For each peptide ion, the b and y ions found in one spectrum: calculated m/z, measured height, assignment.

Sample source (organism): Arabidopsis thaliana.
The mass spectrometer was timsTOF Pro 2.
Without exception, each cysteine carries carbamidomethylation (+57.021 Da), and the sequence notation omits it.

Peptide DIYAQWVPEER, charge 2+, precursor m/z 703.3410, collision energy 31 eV
```text
463.219 ... 100 "b4"
304.162 ... 96 "y2"
530.257 ... 73 "y4"
815.405 ... 67 "y6"
973.478 ... 53 "b8"
777.357 ... 47 "b6"
433.204 ... 43 "y3"
392.182 ... 40 "b3"
943.463 ... 36 "y7"
629.325 ... 35 "y5"
876.425 ... 35 "b7"
1177.564 ... 34 "y9"
1014.500 ... 14 "y8"
```

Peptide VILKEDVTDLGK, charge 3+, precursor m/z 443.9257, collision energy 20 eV
```text
267.150 ... 100 "y5 2+"
632.361 ... 57 "y6"
432.245 ... 50 "y4"
747.388 ... 39 "y7"
533.293 ... 37 "y5"
559.309 ... 34 "y10 2+"
876.431 ... 11 "y8"
```

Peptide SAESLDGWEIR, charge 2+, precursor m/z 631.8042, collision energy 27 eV
```text
417.246 ... 100 "y3"
888.457 ... 88 "y7"
775.373 ... 86 "y6"
975.489 ... 80 "y8"
1104.532 ... 69 "y9"
603.325 ... 64 "y4"
603.262 ... 64 "b6"
660.346 ... 45 "y5"
```

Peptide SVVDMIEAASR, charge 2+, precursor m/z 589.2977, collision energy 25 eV
```text
645.328 ... 100 "b6"
646.352 ... 94 "y6"
991.488 ... 86 "y9"
404.225 ... 85 "y4"
892.419 ... 76 "y8"
533.268 ... 71 "y5"
777.392 ... 31 "y7"
```

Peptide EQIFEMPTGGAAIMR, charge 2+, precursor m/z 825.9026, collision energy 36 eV
```text
873.461 ... 100 "y9"
618.339 ... 44 "y6"
371.193 ... 41 "b3"
490.281 ... 38 "y4"
1004.502 ... 34 "y10"
258.108 ... 33 "b2"
675.361 ... 33 "y7"
306.159 ... 28 "y2"
778.344 ... 25 "b6"
1280.613 ... 25 "y12"
647.304 ... 25 "b5"
1232.562 ... 21 "b12"
518.261 ... 19 "b4"
1393.697 ... 15 "y13"
1133.544 ... 11 "y11"
```

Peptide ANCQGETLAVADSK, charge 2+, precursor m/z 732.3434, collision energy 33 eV
```text
1118.569 ... 100 "y11"
990.510 ... 79 "y10"
346.118 ... 77 "b3"
703.398 ... 60 "y7"
1044.478 ... 54 "b10"
804.446 ... 47 "y8"
420.209 ... 35 "y4"
```

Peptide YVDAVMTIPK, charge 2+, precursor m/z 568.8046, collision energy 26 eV
```text
759.443 ... 100 "y7"
244.166 ... 71 "y2"
589.338 ... 67 "y5"
378.166 ... 63 "b3"
548.271 ... 58 "b5"
357.250 ... 54 "y3"
688.406 ... 54 "y6"
973.539 ... 47 "y9"
874.470 ... 36 "y8"
263.139 ... 23 "b2"
```

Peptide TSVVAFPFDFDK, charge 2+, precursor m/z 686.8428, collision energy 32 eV
```text
524.235 ... 100 "y4"
288.155 ... 78 "b3"
768.356 ... 65 "y6"
1085.530 ... 65 "y9"
915.425 ... 52 "y7"
1184.599 ... 37 "y10"
986.462 ... 35 "y8"
671.304 ... 29 "y5"
```

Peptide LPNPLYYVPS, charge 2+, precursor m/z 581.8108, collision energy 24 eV
```text
698.387 ... 100 "b6"
302.171 ... 83 "y3"
203.103 ... 70 "y2"
422.240 ... 62 "b4"
535.324 ... 45 "b5"
960.519 ... 34 "b8"
861.451 ... 28 "b7"
```

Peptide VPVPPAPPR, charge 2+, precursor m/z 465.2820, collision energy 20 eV
```text
634.367 ... 100 "y6"
537.314 ... 89 "y5"
830.488 ... 58 "y8"
369.224 ... 54 "y3"
561.340 ... 52 "b6"
733.436 ... 44 "y7"
393.250 ... 38 "b4"
296.197 ... 24 "b3"
440.262 ... 21 "y4"
```

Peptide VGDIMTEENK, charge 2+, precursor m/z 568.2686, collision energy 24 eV
```text
751.329 ... 100 "y6"
272.124 ... 71 "b3"
620.289 ... 68 "y5"
979.440 ... 65 "y8"
390.198 ... 55 "y3"
516.249 ... 43 "b5"
864.413 ... 40 "y7"
1036.462 ... 37 "y9"
261.156 ... 33 "y2"
617.296 ... 33 "b6"
519.241 ... 6 "y4"
```

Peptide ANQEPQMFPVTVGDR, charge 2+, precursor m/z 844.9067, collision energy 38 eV
```text
314.146 ... 100 "b3"
446.236 ... 94 "y4"
743.405 ... 91 "y7"
799.340 ... 89 "b7"
946.409 ... 87 "b8"
646.352 ... 79 "y6"
1246.625 ... 77 "y11"
1375.667 ... 77 "y12"
890.473 ... 76 "y8"
443.188 ... 73 "b4"
1021.514 ... 53 "y9"
540.241 ... 51 "b5"
547.283 ... 30 "y5"
```

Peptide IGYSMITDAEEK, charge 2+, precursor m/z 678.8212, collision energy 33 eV
```text
421.208 ... 100 "b4"
405.198 ... 82 "y3"
552.249 ... 72 "b5"
805.394 ... 68 "y7"
936.434 ... 67 "y8"
692.310 ... 56 "y6"
1023.466 ... 48 "y9"
1186.530 ... 42 "y10"
766.380 ... 40 "b7"
591.262 ... 30 "y5"
1243.551 ... 25 "y11"
```

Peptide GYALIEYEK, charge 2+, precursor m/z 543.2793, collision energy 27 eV
```text
794.429 ... 100 "y6"
865.467 ... 57 "y7"
681.345 ... 56 "y5"
439.219 ... 46 "y3"
568.261 ... 39 "y4"
292.129 ... 38 "b3"
```